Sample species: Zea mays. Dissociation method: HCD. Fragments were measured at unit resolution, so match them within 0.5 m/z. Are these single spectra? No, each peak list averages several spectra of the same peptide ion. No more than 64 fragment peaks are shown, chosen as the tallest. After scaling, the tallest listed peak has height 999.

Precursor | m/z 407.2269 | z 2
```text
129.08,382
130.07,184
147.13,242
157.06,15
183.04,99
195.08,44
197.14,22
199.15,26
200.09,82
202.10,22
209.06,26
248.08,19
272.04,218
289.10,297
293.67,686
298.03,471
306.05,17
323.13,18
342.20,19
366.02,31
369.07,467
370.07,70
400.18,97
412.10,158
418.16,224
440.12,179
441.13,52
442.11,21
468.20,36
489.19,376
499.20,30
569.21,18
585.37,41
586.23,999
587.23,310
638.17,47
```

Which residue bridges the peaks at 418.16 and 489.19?
The separation is 71.03, consistent with alanine (A) at residue mass 71.04.

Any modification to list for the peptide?
Negative.

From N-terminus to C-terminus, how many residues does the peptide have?
It contains 9 residues.

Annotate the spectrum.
[(147.13, "y1 +K"), (289.10, "y3 +AA"), (418.16, "y4 +E"), (489.19, "y5 +A"), (586.23, "y6 +P"), (293.67, "y6^2"), (272.04, "y3-NH3"), (400.18, "y4-H2O"), (569.21, "y6-NH3"), (129.08, "b2 or y1-H2O"), (200.09, "a3 or y2-H2O"), (587.23, "y6 isotope")]

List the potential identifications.
  AGVPAEAAK - 99%

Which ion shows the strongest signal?
The signal at m/z 586.23 corresponds to y6, namely the last 6 residues (PAEAAK), charge 1+.

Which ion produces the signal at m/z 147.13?
Identity of m/z 147.13: y1 - the last residue (K), charge 1+.

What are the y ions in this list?
y1, y3, y4, y5 and y6.